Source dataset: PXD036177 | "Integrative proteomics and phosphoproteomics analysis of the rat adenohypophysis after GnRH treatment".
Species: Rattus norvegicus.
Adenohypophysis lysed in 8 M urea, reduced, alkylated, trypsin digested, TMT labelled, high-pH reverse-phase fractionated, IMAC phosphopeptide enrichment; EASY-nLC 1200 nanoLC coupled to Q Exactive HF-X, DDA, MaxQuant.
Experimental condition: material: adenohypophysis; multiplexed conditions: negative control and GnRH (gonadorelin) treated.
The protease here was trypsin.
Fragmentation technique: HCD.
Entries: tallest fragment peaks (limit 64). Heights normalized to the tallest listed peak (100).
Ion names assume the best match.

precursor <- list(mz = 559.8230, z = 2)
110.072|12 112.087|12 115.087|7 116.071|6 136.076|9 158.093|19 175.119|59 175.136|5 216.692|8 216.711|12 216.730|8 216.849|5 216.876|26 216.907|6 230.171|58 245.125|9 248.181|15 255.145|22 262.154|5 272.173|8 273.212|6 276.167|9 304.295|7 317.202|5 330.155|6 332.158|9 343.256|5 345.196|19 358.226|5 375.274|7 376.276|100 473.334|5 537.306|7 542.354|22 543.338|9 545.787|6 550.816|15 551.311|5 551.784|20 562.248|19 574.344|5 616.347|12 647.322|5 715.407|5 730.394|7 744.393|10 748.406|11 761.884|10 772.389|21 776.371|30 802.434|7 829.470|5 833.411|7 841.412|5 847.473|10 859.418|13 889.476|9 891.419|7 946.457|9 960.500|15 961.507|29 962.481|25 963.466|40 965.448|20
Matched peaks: 112.09 immonium R-NH3, 158.09 y1-NH3, 175.12 y1, 230.17 tag ion, 255.15 y2-NH3, 272.17 y2, 317.20 b1, 550.82 precursor-H2O^2, 551.31 precursor-NH3^2, 574.34 b4, 715.41 y7, 730.39 b6-H2O, 748.41 b6, 802.43 y8, 829.47 b7-H2O, 847.47 b7
Plausible peptides:
- [+229.1629]-SSAVSSVPR (confidence 99%)
Elemental formula: C44[13C]4H84N13[15N]O16 | Theoretical neutral mass: 1117.6294 Da | Precursor mass error: +1.8 ppm | Backbone bonds with an ion: 6 of 8 | Precursor neutral mass: 1117.631 Da | Cleavage: one end was not made by the enzyme | Order taken from the database: A3-V4